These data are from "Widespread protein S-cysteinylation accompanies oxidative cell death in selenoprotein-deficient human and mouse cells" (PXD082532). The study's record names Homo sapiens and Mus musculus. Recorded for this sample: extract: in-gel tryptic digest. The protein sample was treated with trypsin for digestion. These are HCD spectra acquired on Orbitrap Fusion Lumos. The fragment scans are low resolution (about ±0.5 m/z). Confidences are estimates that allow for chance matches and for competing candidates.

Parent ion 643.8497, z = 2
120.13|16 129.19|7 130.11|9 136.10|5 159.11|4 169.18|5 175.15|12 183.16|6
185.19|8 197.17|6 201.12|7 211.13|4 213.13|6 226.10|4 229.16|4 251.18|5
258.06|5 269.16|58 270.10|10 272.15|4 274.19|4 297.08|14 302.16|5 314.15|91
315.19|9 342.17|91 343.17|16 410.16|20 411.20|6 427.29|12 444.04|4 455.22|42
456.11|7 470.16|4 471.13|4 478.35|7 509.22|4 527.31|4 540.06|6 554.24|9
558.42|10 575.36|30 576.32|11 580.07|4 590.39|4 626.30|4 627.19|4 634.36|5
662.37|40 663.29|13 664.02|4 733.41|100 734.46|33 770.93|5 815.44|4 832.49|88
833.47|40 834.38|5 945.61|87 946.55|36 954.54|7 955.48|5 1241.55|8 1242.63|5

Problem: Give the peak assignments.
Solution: 120.13: imm(F); 175.15: y1; 201.12: a1; 274.19: y2; 314.15: a2; 342.17: b2; 427.29: a3; 455.22: b3; 456.11: b3 13C; 478.35: y4; 554.24: b4; 558.42: y5-17; 575.36: y5; 576.32: y5 13C; 662.37: y6; 663.29: y6 13C; 733.41: y7; 734.46: y7 13C; 815.44: y8-17; 832.49: y8; 833.47: y8 13C; 945.61: y9; 946.55: y9 13C

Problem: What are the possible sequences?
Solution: C(+125.05)ILVASPGFVR - 99%

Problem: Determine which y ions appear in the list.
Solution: y1, y2, y4, y5, y6, y7, y8 and y9.

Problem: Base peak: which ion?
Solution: The peak at m/z 733.41 comes from y7, that is, the last 7 residues (ASPGFVR), charge 1+.